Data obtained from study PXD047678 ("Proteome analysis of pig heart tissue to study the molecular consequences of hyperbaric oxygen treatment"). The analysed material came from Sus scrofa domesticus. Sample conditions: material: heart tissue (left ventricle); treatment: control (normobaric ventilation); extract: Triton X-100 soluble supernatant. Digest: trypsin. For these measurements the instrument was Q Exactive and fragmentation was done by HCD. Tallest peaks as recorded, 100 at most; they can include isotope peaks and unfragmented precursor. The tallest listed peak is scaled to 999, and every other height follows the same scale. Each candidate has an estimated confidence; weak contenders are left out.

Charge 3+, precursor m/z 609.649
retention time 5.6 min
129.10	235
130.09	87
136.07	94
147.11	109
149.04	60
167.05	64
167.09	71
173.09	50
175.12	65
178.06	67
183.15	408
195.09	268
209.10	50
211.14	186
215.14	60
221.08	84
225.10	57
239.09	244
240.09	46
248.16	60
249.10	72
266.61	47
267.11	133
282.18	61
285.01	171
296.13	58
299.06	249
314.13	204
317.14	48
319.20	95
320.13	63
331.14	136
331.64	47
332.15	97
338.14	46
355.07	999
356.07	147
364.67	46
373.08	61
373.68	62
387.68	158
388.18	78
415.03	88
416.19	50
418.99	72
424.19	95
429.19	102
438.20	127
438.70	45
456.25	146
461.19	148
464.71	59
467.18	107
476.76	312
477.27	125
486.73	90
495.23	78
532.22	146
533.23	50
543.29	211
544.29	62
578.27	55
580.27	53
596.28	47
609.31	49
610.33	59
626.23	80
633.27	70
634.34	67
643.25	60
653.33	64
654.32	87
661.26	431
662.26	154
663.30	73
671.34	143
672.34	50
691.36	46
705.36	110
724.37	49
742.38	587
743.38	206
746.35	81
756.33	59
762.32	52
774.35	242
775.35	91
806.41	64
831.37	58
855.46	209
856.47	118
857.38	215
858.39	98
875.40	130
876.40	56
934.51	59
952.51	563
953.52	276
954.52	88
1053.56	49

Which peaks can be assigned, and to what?
y(1)-H2O at 129.10 | y(1)-NH3 at 130.09 | y(1) at 147.11 | a(2) at 167.09 | int AT at 173.09 | int PL-CO at 183.15 | b(2) at 195.09 | int HA at 209.10 | int PL at 211.14 | int LT at 215.14 | int SH at 225.10 | y(2) at 248.16 | int HE-H2O at 249.10 | b(5)²⁺ at 266.61 | int HE at 267.11 | int PLA at 282.18 | int SHA at 296.13 | b(3)-H2O at 314.13 | y(3) at 319.20 | int HEA-H2O at 320.13 | b(6)²⁺ at 331.14 | b(6)²⁺ iso1 at 331.64 | b(3) at 332.15 | int HEA at 338.14 | b(7)²⁺ at 387.68 | b(7)²⁺ iso1 at 388.18 | int AQSH at 424.19 | b(8)-H2O²⁺ at 429.19 | b(8)²⁺ at 438.20 | y(4) at 456.25 | b(4) at 461.19 | int HEAE at 467.18 | y(9)²⁺ at 476.76 | b(9)²⁺ at 486.73 | b(5) at 532.22 | b(5) iso1 at 533.23 | y(5) at 543.29 | y(5) iso1 at 544.29 | a(6) at 633.27 | y(6)-H2O at 653.33 | y(6)-NH3 at 654.32 | b(6) at 661.26 | b(6) iso1 at 662.26 | y(6) at 671.34 | y(6) iso1 at 672.34 | y(7)-H2O at 724.37 | y(7) at 742.38 | y(7) iso1 at 743.38 | b(14)-NH3²⁺ at 746.35 | b(7)-H2O at 756.33 | b(7) at 774.35 | b(7) iso1 at 775.35 | y(8) at 855.46 | y(8) iso1 at 856.47 | b(8)-H2O at 857.38 | b(8)-H2O iso1 at 858.39 | b(8) at 875.40 | b(8) iso1 at 876.40 | y(9)-H2O at 934.51 | y(9) at 952.51 | y(9) iso1 at 953.52 | y(9) iso2 at 954.52 | y(10) at 1053.56

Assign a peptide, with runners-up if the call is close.
GHHEAELTPLAQSHATK
Confidence in the match: 0.90

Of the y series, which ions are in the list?
y1, y2, y3, y4, y5, y6, y7, y8, y9 and y10.